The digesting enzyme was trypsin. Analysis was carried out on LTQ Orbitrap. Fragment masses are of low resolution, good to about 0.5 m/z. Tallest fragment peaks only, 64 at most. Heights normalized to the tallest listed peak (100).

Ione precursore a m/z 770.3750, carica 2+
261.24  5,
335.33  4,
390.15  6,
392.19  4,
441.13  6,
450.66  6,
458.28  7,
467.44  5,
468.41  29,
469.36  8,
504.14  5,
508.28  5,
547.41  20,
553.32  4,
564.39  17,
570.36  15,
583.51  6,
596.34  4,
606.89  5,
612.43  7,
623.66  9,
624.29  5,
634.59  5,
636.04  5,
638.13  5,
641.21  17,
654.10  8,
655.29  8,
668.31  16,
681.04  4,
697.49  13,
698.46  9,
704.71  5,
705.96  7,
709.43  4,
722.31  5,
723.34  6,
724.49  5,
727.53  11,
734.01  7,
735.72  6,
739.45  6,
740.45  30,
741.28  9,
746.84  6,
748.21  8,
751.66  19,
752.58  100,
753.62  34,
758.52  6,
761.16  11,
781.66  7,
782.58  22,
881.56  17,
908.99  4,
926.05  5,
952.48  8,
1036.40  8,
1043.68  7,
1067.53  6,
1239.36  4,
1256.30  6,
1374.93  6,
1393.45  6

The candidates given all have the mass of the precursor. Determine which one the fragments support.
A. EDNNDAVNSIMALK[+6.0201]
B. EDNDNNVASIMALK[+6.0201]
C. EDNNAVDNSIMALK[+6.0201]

Option A. b and y ions matched to peaks: 10 for A, 5 for B and 7 for C.

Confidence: 99%
Ion assignments: 740.45 (b7-18) | 468.41 (y4) | 782.58 (y7) | 641.21 (b6-18) | 564.39 (y5-17) | 881.56 (y8) | 668.31 (y6) | 570.36 (b5-18) | 761.16 (parent-18^2+) | 952.48 (y9) | 469.36 (y4 iso1) | 705.96 (y13^2+) | 758.52 (b7) | 1067.53 (y10)